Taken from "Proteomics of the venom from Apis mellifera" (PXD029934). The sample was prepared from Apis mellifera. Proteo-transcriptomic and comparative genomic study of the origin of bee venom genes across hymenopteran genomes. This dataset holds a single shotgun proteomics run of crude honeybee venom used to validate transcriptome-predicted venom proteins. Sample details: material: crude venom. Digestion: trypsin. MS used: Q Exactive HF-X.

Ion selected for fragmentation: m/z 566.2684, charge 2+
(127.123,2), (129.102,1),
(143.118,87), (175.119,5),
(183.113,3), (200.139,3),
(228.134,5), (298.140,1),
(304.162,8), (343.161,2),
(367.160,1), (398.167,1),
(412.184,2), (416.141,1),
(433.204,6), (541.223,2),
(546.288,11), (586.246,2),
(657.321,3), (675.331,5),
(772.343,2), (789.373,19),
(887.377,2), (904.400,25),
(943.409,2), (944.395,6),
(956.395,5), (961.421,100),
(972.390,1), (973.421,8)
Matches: {"[Carbamidomethyl]-IGDNELEER": 0.75}
Labelled peaks:
ion	m/z
a1	143.12
y1	175.12
a2	200.14
b2	228.13
y2	304.16
b3	343.16
internal-GDNE	416.14
y3	433.20
y4	546.29
b5	586.25
y5-18	657.32
y5	675.33
y6-17	772.34
y6	789.37
y7-17	887.38
y7	904.40
y8-18	943.41
y8-17	944.40
y8	961.42